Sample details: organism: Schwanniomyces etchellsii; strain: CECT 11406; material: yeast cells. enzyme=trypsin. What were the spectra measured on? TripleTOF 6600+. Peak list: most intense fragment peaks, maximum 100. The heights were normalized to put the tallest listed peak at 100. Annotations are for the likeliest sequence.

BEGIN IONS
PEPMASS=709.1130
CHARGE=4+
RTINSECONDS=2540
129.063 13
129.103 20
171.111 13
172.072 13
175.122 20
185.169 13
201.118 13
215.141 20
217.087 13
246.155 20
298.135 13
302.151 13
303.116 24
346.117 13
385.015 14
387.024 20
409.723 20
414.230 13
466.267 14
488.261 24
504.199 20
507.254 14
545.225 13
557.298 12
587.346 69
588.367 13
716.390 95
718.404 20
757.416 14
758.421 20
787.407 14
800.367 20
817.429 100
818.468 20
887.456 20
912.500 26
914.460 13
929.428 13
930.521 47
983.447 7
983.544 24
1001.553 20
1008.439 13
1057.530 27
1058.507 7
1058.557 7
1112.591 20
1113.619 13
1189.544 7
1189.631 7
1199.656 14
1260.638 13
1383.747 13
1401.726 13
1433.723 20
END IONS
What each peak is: 171.111: b2 | 172.072: internal-NG | 175.122: y1 | 246.155: y2 | 302.151: internal-GML | 414.230: b4 | 557.298: y10-NH3²⁺ | 587.346: y5 | 716.390: y6 | 757.416: b7 | 817.429: y7 | 912.500: y8-H2O | 930.521: y8 | 983.544: y9-H2O | 1001.553: y9 | 1057.530: b10 | 1112.591: y10-H2O | 1433.723: y13
ID: GIKDMLVENGMLVSESEALTEDLIAR - strong, 90%
Precursor mass error: -0.7 ppm | Matched intensity: 51% | Backbone bonds with an ion: 12 of 25 | Neutral mass: 2832.423 Da